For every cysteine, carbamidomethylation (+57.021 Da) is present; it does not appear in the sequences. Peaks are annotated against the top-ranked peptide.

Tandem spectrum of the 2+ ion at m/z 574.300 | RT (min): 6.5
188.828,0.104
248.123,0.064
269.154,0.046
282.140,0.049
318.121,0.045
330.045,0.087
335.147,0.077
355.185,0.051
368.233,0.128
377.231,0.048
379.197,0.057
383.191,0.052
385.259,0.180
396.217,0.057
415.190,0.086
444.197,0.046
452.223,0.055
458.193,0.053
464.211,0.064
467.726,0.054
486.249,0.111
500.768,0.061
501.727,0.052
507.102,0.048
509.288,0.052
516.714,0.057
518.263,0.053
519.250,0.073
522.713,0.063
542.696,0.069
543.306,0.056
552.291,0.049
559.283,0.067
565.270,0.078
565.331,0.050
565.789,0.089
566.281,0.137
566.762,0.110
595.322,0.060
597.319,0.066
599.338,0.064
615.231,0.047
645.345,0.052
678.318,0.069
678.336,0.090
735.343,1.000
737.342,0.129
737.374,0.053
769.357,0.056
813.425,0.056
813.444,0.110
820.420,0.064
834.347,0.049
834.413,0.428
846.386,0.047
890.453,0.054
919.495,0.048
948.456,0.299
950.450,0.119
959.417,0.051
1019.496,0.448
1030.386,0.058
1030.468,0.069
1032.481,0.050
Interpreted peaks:
ion	m/z
y2 +CR	335.147
y5 +TIE	678.318
y6 +G	735.343
y7 +V	834.413
y8 +N	948.456
y9 +A	1019.496
b8	813.444
y2-NH3	318.121
y9-NH3^2	501.727
b4-NH3	396.217
precursor-NH3^2	565.789
Peptide call: KANVGTIECR
Certainty: very strong
Modified residues: only the fixed ones
Formula: C46H82N16O16S
Calculated mass: 1146.5815 Da
Explained intensity: 42%
Backbone bonds with an ion: 6 of 9
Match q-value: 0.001

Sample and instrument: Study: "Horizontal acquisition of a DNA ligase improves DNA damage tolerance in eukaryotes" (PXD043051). The sample material stems from Adineta vaga. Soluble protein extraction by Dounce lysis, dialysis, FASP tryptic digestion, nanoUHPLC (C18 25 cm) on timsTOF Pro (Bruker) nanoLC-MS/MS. The protein sample was treated with trypsin for digestion. Tandem mass spectra were obtained on timsTOF Pro.